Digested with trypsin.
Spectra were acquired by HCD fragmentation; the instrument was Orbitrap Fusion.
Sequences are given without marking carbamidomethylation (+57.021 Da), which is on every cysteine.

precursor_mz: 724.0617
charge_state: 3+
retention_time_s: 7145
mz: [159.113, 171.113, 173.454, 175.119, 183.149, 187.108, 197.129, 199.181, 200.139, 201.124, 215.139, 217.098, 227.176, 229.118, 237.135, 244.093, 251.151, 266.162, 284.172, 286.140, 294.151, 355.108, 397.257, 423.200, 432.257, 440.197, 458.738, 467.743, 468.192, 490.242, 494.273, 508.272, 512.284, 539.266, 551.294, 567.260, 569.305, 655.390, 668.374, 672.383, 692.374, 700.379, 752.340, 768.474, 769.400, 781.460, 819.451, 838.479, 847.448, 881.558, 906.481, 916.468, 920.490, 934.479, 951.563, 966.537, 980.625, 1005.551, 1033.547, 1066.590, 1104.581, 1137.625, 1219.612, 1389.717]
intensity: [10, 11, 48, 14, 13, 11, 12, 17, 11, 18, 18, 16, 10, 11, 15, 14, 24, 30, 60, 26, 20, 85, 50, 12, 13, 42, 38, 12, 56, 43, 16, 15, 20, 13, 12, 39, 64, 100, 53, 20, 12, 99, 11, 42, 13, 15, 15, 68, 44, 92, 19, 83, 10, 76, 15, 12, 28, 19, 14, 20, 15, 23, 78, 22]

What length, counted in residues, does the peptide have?
20 residues.

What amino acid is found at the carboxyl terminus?
It is lysine (K).

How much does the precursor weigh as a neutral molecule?
2169.163 Da, obtained as 3 × (m/z − 1.00728).

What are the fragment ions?
m/z 284.172: y2
m/z 397.257: y3
m/z 512.284: y4
m/z 569.305: y5
m/z 668.374: y6
m/z 781.460: y7
m/z 838.479: y8
m/z 951.563: y9
m/z 1066.590: y10
m/z 1137.625: y11
m/z 490.242: b4
m/z 294.151: b5(2+)
m/z 700.379: b6
m/z 847.448: b7
m/z 934.479: b8
m/z 467.743: b8(2+)
m/z 1033.547: b9
m/z 1104.581: b10
m/z 1219.612: b11
m/z 1389.717: b13
m/z 266.162: y2-H2O
m/z 494.273: y4-H2O
m/z 551.294: y5-H2O
m/z 916.468: b8-H2O
m/z 458.738: b8-H2O(2+)
m/z 508.272: b9-H2O(2+)
m/z 672.383: a6
m/z 819.451: a7
m/z 906.481: a8
m/z 1005.551: a9
m/z 159.113: internal-SV-CO
m/z 171.113: internal-VA
m/z 187.108: internal-SV
m/z 201.124: internal-DL-CO
m/z 229.118: internal-DL
m/z 251.151: internal-LH
m/z 286.140: internal-VAD
m/z 423.200: internal-GDLH

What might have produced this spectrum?
DRFAPIFSVADLGIVGDLHK - 0.99

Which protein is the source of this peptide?
Electron transfer flavoprotein FAD-binding domain protein (etfA, D5RDU7), residues 356 to 375.

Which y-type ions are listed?
y2, y3, y4, y5, y6, y7, y8, y9, y10 and y11.

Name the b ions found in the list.
b4, b5, b6, b7, b8, b9, b10, b11 and b13.